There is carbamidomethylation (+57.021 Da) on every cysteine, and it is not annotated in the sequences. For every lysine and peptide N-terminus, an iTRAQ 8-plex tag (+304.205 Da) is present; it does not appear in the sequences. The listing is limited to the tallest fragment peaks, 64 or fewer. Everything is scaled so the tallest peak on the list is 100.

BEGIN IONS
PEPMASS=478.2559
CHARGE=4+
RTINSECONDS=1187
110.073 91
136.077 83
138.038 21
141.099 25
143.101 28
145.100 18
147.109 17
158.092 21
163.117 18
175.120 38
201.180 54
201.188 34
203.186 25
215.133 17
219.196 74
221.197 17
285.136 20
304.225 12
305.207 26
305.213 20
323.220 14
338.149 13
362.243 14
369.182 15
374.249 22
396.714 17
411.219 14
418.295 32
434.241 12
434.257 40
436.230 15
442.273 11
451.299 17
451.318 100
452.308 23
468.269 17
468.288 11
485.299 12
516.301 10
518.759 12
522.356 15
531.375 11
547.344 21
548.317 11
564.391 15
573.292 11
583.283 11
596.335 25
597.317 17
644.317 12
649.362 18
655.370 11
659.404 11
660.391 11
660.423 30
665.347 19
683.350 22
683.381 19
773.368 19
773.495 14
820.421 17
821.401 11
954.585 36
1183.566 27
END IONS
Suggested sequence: YQSHFSEYIK (prob. 0.99)
Chemical formula: C75[13C]14H132N20[15N]2O24 | Theoretical neutral mass: 1909.0195 Da | Error: -13.1 ppm | Intensity explained: 30% | Measured neutral mass: 1908.994 Da | Order not shown by the fragments: S3-H4, F5-E7
Peak annotations:
* 110.073 = H immonium
* 136.077 = Y immonium
* 305.213 = tag ion
* 451.318 = y1
* 468.269 = b1
* 518.759 = b6-H2O²⁺
* 564.391 = y2
* 583.283 = b7-H2O²⁺
* 596.335 = b2
* 655.370 = a3
* 665.347 = b3-H2O
* 820.421 = b4
* 1183.566 = b7

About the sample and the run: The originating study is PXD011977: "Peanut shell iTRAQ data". The sample was sourced from Arachis hypogaea. Recorded for this sample: run type: fraction series; material: shell; extract: high-pH reversed-phase peptide fraction; itraq channels: mixed treatment conditions. The proteins were cleaved with trypsin. The peptides were measured on TripleTOF 5600.